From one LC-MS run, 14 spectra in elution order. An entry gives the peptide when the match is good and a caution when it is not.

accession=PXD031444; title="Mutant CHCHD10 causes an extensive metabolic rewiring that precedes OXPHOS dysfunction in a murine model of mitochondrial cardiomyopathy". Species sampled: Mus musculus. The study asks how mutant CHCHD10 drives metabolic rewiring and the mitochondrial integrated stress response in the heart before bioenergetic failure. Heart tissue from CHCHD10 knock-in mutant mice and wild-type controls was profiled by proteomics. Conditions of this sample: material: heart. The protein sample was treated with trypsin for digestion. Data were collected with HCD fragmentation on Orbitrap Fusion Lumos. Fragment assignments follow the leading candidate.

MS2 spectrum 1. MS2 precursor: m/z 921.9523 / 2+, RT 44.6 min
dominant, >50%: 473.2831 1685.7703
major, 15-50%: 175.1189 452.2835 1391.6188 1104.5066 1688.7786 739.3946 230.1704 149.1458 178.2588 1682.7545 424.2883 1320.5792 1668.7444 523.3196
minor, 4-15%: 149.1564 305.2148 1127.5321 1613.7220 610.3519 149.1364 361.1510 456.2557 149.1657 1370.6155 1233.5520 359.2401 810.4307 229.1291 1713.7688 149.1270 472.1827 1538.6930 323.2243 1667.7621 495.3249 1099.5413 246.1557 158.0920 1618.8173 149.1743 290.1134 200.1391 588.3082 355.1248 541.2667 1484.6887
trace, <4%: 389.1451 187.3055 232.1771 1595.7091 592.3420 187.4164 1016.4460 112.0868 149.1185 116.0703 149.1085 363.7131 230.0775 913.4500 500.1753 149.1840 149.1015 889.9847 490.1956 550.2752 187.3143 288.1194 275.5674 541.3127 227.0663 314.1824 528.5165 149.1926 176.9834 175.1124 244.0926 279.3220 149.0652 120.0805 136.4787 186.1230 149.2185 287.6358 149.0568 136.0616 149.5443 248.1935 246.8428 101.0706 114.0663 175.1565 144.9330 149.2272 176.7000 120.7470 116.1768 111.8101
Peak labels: 175.1189 y1 +R | 246.1557 y2 +A | 359.2401 y3 +I | 473.2831 y4 +N | 588.3082 y5 +D | 1104.5066 y10 | 1233.5520 y11 +E | 1320.5792 y12 +S | 1391.6188 y13 +A | 452.2835 b1 +[+304.2071]-F | 523.3196 b2 +A | 610.3519 b3 +S | 739.3946 b4 +E | 810.4307 b5 +A | 1127.5321 b8 +N[-17.0265]GY | 1370.6155 b10 +QD | 158.0920 y1-NH3 | 229.1291 y2-NH3 | 456.2557 y4-NH3 | 1016.4460 y9-NH3 | 592.3420 b3-H2O | 424.2883 a1 | 495.3249 a2 | 1099.5413 a8 | 230.0775 internal DN | 244.0926 internal QD | 288.1194 internal ASE | 355.1248 internal EAN[-17.0265]G | 389.1451 internal AN[-17.0265]GY | 101.0706 Imm-Q | 112.0868 Imm-R-NH3 | 120.0805 Imm-F | 305.2148 whole tag
Possible peptides:
  [+304.2071]-FASEAN[-17.0265]GYQDNIAR [70%]

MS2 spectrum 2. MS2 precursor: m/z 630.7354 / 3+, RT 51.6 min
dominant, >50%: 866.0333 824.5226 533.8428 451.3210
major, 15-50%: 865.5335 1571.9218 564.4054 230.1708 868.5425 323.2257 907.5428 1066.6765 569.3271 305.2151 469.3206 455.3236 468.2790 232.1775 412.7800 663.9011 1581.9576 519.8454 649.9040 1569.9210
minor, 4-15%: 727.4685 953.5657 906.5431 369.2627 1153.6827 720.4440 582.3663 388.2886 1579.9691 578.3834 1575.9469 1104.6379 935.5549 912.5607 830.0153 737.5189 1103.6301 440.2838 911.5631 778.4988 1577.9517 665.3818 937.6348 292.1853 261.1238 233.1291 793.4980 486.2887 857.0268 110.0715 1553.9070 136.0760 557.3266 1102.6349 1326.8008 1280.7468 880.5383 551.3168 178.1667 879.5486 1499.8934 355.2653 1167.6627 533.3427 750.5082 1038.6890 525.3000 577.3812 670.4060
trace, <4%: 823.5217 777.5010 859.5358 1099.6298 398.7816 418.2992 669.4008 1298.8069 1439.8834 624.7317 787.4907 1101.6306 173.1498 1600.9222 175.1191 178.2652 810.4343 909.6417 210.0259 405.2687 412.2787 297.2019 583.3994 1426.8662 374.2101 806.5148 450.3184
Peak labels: 451.3210 y1 +K[+304.2071] | 564.4054 y2 +L | 727.4685 y3 +Y | 824.5226 y4 +P | 953.5657 y5 +E | 1153.6827 y7 +SI | 737.5189 b1 +[+304.2071]-K[+304.2071] | 369.2627 b1²⁺ | 412.7800 b2²⁺ +S | 937.6348 b3 +I | 469.3206 b3²⁺ | 1066.6765 b4 +E | 533.8428 b4²⁺ | 582.3663 b5²⁺ +P | 1326.8008 b6 +Y | 663.9011 b6²⁺ | 1439.8834 b7 +L | 720.4440 b7²⁺ | 806.5148 y4-H2O | 935.5549 y5-H2O | 468.2790 y5-H2O²⁺ | 909.6417 a3 | 1038.6890 a4 | 1298.8069 a6 | 624.7317 precursor-H2O³⁺ | 374.2101 internal PYL | 136.0760 Imm-Y | 305.2151 whole tag
Possible peptides:
  [+304.2071]-K[+304.2071]SIEPYLK[+304.2071] [99%]
Monoisotopic mass: 1889.1808 Da
Cleavage: one end was not made by the enzyme

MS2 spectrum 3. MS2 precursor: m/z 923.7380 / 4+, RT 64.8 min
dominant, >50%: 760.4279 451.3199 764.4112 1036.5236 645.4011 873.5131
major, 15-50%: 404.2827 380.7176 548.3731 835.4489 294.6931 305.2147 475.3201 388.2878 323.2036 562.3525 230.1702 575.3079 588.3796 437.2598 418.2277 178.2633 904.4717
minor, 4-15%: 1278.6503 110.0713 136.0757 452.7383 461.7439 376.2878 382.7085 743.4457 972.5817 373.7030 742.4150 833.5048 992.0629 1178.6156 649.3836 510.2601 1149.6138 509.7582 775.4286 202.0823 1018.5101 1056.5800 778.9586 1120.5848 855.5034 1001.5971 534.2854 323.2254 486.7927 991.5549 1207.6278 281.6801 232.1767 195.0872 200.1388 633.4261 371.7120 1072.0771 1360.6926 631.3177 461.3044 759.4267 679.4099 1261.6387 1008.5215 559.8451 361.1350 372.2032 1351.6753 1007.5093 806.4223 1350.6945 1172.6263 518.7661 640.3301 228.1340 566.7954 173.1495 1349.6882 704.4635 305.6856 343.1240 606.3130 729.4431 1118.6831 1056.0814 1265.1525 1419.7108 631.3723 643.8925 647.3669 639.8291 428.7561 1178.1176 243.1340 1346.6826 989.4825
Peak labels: 451.3199 y1 +K[+304.2071] | 588.3796 y2 +H | 294.6931 y2²⁺ | 645.4011 y3 +G | 323.2036 y3²⁺ | 760.4279 y4 +N[+0.9840] | 380.7176 y4²⁺ | 873.5131 y5 +I | 437.2598 y5²⁺ | 972.5817 y6 +V | 486.7927 y6²⁺ | 404.2827 b1 +[+304.2071]-V | 475.3201 b2 +A | 562.3525 b3 +S | 649.3836 b4 +S | 764.4112 b5 +D | 835.4489 b6 +A | 1036.5236 b8 +SN | 1149.6138 b9 +I | 1278.6503 b10 +E | 1349.6882 b11 +A | 991.5549 b14²⁺ +SIK[+304.2071] | 1056.0814 b15²⁺ +E | 1178.1176 b17²⁺ +ED | 742.4150 y4-H2O | 372.2032 y4-NH3²⁺ | 631.3723 b4-H2O | 904.4717 b7-H2O | 1018.5101 b8-H2O | 1351.6753 b20-NH3²⁺ | 376.2878 a1 | 195.0872 internal GH | 200.1388 internal NI-CO | 202.0823 internal SN | 228.1340 internal NI | 243.1340 internal IE | 361.1350 internal ASSD | 633.4261 internal SIK[+304.2071] | 704.4635 internal ASIK[+304.2071] | 806.4223 internal K[+304.2071]EED | 110.0713 Imm-H | 136.0757 Imm-Y | 305.2147 whole tag | 992.0629 b14²⁺ iso1 | 1056.5800 b15²⁺ iso1 | 1178.6156 b17²⁺ iso1 | 1350.6945 b11 iso1
Possible peptides:
  [+304.2071]-VASSDASNIEASIK[+304.2071]EEDNSYVIN[+0.9840]GHK[+304.2071] at M+1 [90%]
Monoisotopic mass: 3689.9206 Da

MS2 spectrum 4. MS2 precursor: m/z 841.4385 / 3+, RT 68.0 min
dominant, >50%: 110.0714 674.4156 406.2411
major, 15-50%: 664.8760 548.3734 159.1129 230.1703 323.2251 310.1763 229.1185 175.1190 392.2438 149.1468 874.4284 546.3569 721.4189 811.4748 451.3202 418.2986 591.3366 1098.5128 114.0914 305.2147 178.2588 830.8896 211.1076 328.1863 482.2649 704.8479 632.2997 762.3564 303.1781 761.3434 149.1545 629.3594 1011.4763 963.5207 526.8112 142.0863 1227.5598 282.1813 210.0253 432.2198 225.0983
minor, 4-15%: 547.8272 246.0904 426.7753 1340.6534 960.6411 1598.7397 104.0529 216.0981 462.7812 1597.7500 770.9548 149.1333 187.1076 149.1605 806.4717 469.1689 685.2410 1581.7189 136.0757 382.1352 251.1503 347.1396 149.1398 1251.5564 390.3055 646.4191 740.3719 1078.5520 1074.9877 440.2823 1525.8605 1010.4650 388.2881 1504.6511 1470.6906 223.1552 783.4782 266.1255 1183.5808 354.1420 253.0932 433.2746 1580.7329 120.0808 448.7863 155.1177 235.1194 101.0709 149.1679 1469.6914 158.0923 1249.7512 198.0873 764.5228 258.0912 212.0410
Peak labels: 175.1190 y1 +R | 303.1781 y3 +GA | 432.2198 y4 +E | 632.2997 y6 +AE | 761.3434 y7 +E | 874.4284 y8 +L | 1011.4763 y9 +H | 1098.5128 y10 +S | 1227.5598 y11 +E | 1340.6534 y12 +L | 1469.6914 y13 +E | 1597.7500 y14 +Q | 418.2986 b1 +[+304.2071]-L | 546.3569 b2 +Q | 674.4156 b3 +Q | 811.4748 b4 +H | 406.2411 b4²⁺ | 462.7812 b5²⁺ +I | 526.8112 b6²⁺ +Q | 591.3366 b7²⁺ +E | 158.0923 y1-NH3 | 1580.7329 y14-NH3 | 390.3055 a1 | 646.4191 a3 | 783.4782 a4 | 354.1420 internal ESH | 101.0709 Imm-Q | 110.0714 Imm-H | 305.2147 whole tag | 1470.6906 y13 iso1 | 1598.7397 y14 iso1
Possible peptides:
  [+304.2071]-LQQHIQELESHLEAEEGAR at M+1 [99%]
Monoisotopic mass: 2520.2893 Da

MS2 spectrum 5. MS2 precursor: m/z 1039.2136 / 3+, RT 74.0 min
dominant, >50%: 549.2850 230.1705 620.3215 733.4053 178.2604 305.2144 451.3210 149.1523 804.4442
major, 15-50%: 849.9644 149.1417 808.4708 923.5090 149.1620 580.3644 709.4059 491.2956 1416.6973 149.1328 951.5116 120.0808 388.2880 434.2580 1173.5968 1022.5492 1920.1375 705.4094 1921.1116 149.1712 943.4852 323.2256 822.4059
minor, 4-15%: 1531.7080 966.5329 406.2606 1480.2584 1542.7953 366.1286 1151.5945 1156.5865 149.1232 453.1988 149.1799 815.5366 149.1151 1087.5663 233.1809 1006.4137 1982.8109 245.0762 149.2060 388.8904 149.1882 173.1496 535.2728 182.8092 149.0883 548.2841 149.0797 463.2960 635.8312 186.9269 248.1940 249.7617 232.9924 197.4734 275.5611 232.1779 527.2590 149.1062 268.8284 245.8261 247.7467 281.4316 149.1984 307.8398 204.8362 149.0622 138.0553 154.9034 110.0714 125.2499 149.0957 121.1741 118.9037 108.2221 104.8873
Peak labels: 451.3210 y1 +K[+304.2071] | 580.3644 y2 +E | 709.4059 y3 +E | 808.4708 y4 +V | 923.5090 y5 +D | 1173.5968 y7 +SY | 1416.6973 y9 +GW | 434.2580 b1 +[+304.2071]-E | 549.2850 b2 +D | 620.3215 b3 +A | 733.4053 b4 +I | 804.4442 b5 +A | 951.5116 b6 +F | 1022.5492 b7 +A | 1151.5945 b8 +E | 849.9644 b10²⁺ +K[+304.2071]N[+0.9840] | 535.2728 y6-NH3²⁺ | 1087.5663 b14-H2O²⁺ | 406.2606 a1 | 705.4094 a4 | 366.1286 internal SYD | 120.0808 Imm-F | 305.2144 whole tag
Possible peptides:
  [+304.2071]-EDAIAFAEK[+304.2071]N[+0.9840]GWSYDVEEK[+304.2071] at M+1 [90%]
Monoisotopic mass: 3113.6015 Da

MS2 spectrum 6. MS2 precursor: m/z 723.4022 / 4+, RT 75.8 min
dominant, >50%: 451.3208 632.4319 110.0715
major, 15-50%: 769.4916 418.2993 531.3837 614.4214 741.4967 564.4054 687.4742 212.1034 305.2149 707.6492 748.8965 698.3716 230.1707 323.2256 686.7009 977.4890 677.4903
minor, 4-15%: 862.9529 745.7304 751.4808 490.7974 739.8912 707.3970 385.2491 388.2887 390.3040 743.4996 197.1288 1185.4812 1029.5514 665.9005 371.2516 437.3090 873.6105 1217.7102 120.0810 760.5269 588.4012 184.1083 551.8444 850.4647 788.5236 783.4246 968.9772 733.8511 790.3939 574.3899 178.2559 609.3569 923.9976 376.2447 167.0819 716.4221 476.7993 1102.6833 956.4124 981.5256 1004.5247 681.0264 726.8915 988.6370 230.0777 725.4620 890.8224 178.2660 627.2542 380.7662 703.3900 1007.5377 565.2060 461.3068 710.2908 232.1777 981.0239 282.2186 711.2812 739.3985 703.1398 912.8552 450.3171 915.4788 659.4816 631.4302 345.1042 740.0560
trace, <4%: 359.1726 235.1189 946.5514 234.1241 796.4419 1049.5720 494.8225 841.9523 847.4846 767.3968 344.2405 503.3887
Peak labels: 451.3208 y1 +K[+304.2071] | 564.4054 y2 +I | 677.4903 y3 +L | 418.2993 b1 +[+304.2071]-I | 531.3837 b2 +I | 632.4319 b3 +T | 769.4916 b4 +H | 385.2491 b4²⁺ | 490.7974 b6²⁺ +PN | 698.3716 b10²⁺ | 748.8965 b11²⁺ +T | 862.9529 b13²⁺ +LD | 977.4890 b15²⁺ +ND | 659.4816 y3-H2O | 760.5269 y4-CH4SO | 873.6105 y5-CH4SO | 988.6370 y6-CH4SO | 1102.6833 y7-CH4SO | 1217.7102 y8-CH4SO | 614.4214 b3-H2O | 751.4808 b4-H2O | 376.2447 b4-H2O²⁺ | 739.8912 b11-H2O²⁺ | 968.9772 b15-NH3²⁺ | 390.3040 a1 | 503.3887 a2 | 741.4967 a4 | 707.3970 precursor-CH4SO⁴⁺ | 184.1083 internal PN-CO | 212.1034 internal PN | 230.0777 internal DN | 235.1189 internal HP | 345.1042 internal DND | 359.1726 internal PNF | 627.2542 internal PNFNGN[-17.0265] | 110.0715 Imm-H | 120.0810 Imm-F | 305.2149 whole tag | 707.6492 precursor-CH4SO⁴⁺ iso1
Possible peptides:
  [+304.2071]-IITHPNFNGN[-17.0265]TLDNDIM[+15.9949]LIK[+304.2071] [20%]
  [+304.2071]-IITHPNFN[-17.0265]GNTLDNDIM[+15.9949]LIK[+304.2071] [20%]

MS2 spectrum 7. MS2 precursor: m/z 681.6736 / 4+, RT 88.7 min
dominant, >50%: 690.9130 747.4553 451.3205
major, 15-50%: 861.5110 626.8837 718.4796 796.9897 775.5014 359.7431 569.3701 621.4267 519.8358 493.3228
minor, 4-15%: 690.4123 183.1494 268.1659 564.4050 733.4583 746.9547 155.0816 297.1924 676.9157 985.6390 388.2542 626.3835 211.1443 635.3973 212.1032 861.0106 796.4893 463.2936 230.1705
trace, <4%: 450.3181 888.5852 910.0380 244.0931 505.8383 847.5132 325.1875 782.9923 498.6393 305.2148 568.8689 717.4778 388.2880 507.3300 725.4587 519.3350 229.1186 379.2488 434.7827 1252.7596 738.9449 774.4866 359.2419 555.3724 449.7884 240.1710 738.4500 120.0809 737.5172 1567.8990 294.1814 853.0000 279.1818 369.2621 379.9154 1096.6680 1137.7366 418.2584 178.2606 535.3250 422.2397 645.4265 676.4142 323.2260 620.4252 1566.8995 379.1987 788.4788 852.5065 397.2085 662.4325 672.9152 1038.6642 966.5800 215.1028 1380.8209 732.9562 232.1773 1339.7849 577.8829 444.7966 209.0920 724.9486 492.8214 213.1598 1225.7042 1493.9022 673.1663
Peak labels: 451.3205 y1 +K[+304.2071] | 564.4050 y2 +I | 621.4267 y3 +G | 718.4796 y4 +P | 359.7431 y4²⁺ | 775.5014 y5 +G | 388.2542 y5²⁺ | 888.5852 y6 +L | 444.7966 y6²⁺ | 737.5172 b1 +[+304.2071]-K[+304.2071] | 369.2621 b1²⁺ | 434.7827 b2²⁺ +M | 463.2936 b3²⁺ +G | 1038.6642 b4 +L | 519.8358 b4²⁺ | 1137.7366 b5 +V | 569.3701 b5²⁺ | 1252.7596 b6 +D | 626.8837 b6²⁺ | 1380.8209 b7 +Q | 690.9130 b7²⁺ | 1493.9022 b8 +L | 747.4553 b8²⁺ | 796.9897 b9²⁺ +V | 861.5110 b10²⁺ +E | 1567.8990 y12-H2O | 738.4500 b8-H2O²⁺ | 738.9449 b8-NH3²⁺ | 788.4788 b9-NH3²⁺ | 852.5065 b10-H2O²⁺ | 853.0000 b10-NH3²⁺ | 676.9157 precursor-H2O⁴⁺ | 155.0816 internal GP | 212.1032 internal GPG | 213.1598 internal LV | 215.1028 internal VD | 229.1186 internal VE | 244.0931 internal DQ | 268.1659 internal LGP | 325.1875 internal LGPG | 305.2148 whole tag
Possible peptides:
  [+304.2071]-K[+304.2071]MGLVDQLVEP[+15.9949]LGPGIK[+304.2071] at M+1 [90%]
Monoisotopic mass: 2721.6284 Da

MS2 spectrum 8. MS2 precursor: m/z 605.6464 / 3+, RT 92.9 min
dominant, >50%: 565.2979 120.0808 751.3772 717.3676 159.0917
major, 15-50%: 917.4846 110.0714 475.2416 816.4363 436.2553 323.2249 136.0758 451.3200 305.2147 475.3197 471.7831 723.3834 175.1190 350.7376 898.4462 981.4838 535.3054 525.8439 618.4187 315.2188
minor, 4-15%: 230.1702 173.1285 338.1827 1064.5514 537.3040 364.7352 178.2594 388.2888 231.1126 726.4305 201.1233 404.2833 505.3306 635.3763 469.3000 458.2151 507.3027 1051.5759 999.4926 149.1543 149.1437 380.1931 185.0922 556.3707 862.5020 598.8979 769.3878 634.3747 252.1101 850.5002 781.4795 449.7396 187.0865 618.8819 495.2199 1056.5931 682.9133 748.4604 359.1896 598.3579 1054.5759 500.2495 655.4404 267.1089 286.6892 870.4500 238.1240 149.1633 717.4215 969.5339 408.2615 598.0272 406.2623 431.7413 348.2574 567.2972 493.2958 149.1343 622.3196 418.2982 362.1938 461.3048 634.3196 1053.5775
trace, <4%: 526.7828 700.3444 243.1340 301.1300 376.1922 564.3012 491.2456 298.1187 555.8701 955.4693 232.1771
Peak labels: 175.1190 y1 +R | 338.1827 y2 +Y | 475.2416 y3 +H | 238.1240 y3²⁺ | 717.3676 y5 +LE | 359.1896 y5²⁺ | 816.4363 y6 +V | 917.4846 y7 +T | 1064.5514 y8 +F | 436.2553 b1 +[+304.2071]-M | 565.2979 b2 +E | 751.3772 b3 +W | 898.4462 b4 +F | 999.4926 b5 +T | 458.2151 y3-NH3 | 700.3444 y5-NH3 | 981.4838 b5-H2O | 408.2615 a1 | 537.3040 a2 | 723.3834 a3 | 870.4500 a4 | 173.1285 internal TV-CO | 201.1233 internal TV | 243.1340 internal LE | 267.1089 internal EH | 301.1300 internal HY | 380.1931 internal LEH | 110.0714 Imm-H | 120.0808 Imm-F | 136.0758 Imm-Y | 159.0917 Imm-W | 305.2147 whole tag
Possible peptides:
  [+304.2071]-MEWFTVLEHYR [99%]
Monoisotopic mass: 1813.9146 Da
Cleavage: one end was not made by the enzyme

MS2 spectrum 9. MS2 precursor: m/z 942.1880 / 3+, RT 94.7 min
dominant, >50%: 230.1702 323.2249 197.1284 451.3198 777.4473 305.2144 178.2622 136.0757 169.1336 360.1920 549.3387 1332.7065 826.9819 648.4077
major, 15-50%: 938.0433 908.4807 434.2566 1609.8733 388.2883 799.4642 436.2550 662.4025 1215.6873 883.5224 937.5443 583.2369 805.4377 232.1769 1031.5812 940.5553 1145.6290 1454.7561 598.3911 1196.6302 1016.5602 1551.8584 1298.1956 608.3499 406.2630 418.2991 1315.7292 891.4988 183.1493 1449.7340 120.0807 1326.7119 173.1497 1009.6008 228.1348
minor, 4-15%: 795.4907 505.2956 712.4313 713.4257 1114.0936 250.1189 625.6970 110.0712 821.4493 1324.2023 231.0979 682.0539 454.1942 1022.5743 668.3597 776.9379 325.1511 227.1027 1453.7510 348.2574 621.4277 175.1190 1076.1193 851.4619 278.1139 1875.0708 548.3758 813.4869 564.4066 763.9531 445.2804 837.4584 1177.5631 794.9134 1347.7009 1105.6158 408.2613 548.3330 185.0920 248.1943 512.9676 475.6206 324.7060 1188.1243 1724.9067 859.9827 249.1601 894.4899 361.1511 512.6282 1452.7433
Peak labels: no ion series assigned
Possible peptides: no peptide assigned

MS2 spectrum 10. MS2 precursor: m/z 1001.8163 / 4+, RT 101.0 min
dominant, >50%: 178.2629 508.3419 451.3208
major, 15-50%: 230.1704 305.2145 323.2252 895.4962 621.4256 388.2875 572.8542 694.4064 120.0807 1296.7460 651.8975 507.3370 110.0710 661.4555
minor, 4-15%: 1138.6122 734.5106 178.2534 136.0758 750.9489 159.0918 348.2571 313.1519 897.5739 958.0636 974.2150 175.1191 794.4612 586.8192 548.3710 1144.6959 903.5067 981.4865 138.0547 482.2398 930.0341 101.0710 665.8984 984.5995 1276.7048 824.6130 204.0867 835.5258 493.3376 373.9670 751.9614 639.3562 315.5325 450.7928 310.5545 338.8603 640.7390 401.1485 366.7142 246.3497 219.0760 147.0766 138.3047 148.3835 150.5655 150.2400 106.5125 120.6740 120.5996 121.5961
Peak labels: 451.3208 y1 +K[+304.2071] | 508.3419 y2 +G | 621.4256 y3 +I | 734.5106 y4 +I | 897.5739 y5 +Y | 984.5995 y6 +S | 1296.7460 y9 +PNT | 958.0636 y12²⁺ +GEK[+304.2071] | 450.7928 b2²⁺ +[+304.2071]-K[+304.2071]Y | 507.3370 b3²⁺ +L | 1144.6959 b4 +M | 572.8542 b4²⁺ | 665.8984 b5²⁺ +W | 694.4064 b6²⁺ +G | 750.9489 b7²⁺ +L | 794.4612 b8²⁺ +S | 895.4962 b10²⁺ +SD | 313.1519 internal PNT | 136.0758 Imm-Y | 159.0918 Imm-W | 305.2145 whole tag
Possible peptides:
  [+304.2071]-K[+304.2071]YLMWGLSSDLWGEK[+304.2071]PNTSYIIGK[+304.2071] at M+1 [98%]
Monoisotopic mass: 4002.2435 Da

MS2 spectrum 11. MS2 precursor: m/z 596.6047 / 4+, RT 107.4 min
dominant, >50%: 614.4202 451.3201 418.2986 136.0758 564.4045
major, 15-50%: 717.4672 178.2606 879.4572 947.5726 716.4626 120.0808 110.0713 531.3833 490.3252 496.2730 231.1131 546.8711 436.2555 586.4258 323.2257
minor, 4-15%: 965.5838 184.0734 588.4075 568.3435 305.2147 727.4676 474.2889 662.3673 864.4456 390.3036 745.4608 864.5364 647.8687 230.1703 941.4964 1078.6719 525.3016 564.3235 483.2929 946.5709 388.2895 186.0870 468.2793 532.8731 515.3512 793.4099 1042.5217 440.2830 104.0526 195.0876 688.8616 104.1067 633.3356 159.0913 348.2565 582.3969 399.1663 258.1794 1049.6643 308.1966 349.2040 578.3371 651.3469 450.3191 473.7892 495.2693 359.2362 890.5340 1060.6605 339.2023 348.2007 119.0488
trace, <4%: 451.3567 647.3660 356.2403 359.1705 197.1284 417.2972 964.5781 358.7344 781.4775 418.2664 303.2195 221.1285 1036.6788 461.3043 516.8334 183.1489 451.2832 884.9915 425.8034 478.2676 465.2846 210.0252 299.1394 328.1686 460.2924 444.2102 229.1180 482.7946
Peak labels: 451.3201 y1 +K[+304.2071] | 564.4045 y2 +L | 727.4676 y3 +Y | 890.5340 y4 +Y | 884.9915 y12²⁺ | 418.2986 b1 +[+304.2071]-L | 515.3512 b2 +P | 614.4202 b3 +V | 1049.6643 b7 | 390.3036 a1 | 586.4258 a3 | 308.1966 internal PPL | 339.2023 internal PLQ | 436.2555 internal PPLQ | 444.2102 internal QSLD | 651.3469 internal PPLQQS | 136.0758 Imm-Y | 305.2147 whole tag
Possible peptides:
  [+304.2071]-LPVPPLQQSLDYYLK[+304.2071] at M+1 [99%]
Monoisotopic mass: 2381.3856 Da

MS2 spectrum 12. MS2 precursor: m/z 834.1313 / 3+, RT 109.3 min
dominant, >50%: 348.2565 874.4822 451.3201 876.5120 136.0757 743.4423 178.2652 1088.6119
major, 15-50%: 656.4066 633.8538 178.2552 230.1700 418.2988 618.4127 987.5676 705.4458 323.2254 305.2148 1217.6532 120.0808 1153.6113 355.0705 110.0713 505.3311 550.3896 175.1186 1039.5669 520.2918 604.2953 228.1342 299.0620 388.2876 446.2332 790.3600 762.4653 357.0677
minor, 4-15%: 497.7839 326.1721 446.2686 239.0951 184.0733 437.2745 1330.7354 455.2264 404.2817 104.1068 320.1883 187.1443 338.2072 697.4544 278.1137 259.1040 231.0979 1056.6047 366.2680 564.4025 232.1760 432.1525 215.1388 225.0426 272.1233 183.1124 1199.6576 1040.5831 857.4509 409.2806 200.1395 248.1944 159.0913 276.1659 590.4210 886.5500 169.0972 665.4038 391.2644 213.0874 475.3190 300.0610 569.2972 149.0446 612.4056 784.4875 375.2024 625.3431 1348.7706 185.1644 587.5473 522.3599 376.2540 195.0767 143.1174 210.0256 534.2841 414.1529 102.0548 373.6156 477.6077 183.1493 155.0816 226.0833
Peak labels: 175.1186 y1 +R | 276.1659 y2 +T | 446.2686 y4 +GI | 656.4066 y6 +PL | 743.4423 y7 +S | 418.2988 b1 +[+304.2071]-L | 505.3311 b2 +S | 618.4127 b3 +I | 705.4458 b4 +S | 762.4653 b5 +G | 876.5120 b6 +N | 1039.5669 b7 +Y | 1153.6113 b8 +N | 590.4210 a3 | 259.1040 internal SGN | 102.0548 Imm-E | 136.0757 Imm-Y | 305.2148 whole tag
Possible peptides:
  [+304.2071]-LSISGNYNLETLM[+15.9949]SPLGITR at M+1 [90%]
Monoisotopic mass: 2498.3375 Da

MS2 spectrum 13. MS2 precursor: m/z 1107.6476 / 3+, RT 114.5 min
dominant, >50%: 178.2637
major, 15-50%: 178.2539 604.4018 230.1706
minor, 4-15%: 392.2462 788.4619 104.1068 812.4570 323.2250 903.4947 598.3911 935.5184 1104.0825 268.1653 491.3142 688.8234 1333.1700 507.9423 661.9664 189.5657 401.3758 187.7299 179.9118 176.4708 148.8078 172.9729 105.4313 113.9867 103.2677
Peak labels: 788.4619 y8 | 903.4947 y9 +D | 392.2462 b1 +[+304.2071]-S | 491.3142 b2 +V | 604.4018 b3 +I
Possible peptides:
  [+304.2071]-SVILPLPQNVK[+304.2071]DYLLDDGTLVVSGR at M+1 [60%]

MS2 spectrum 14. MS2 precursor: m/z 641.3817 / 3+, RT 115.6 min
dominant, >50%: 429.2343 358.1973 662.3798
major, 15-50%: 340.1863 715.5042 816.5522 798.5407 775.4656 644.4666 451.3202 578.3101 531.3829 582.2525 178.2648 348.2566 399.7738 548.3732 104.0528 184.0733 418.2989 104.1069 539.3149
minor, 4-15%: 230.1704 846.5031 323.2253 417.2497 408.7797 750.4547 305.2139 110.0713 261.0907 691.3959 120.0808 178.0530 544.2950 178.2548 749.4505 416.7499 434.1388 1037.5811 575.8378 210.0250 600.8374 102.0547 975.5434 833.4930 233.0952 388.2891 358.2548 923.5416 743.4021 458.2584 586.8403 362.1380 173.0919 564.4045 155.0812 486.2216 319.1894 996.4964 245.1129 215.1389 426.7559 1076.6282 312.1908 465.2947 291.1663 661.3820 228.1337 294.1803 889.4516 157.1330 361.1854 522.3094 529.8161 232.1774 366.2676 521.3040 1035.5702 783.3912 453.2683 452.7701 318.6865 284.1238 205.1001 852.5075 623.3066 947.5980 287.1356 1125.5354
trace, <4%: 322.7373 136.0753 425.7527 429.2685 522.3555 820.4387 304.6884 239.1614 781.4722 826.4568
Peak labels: 451.3202 y1 +K[+304.2071] | 662.3798 y4 +N[-17.0265]GG | 775.4656 y5 +L | 846.5031 y6 +A | 975.5434 y7 +E | 418.2989 b1 +[+304.2071]-L | 531.3829 b2 +L | 644.4666 b3 +L | 715.5042 b4 +A | 816.5522 b5 +T | 947.5980 b6 +M | 1076.6282 b7 +E | 798.5407 b5-H2O | 362.1380 internal TME | 102.0547 Imm-E | 104.0528 Imm-M | 305.2139 whole tag
Possible peptides:
  [+304.2071]-LLLATMEALN[-17.0265]GGK[+304.2071] [70%]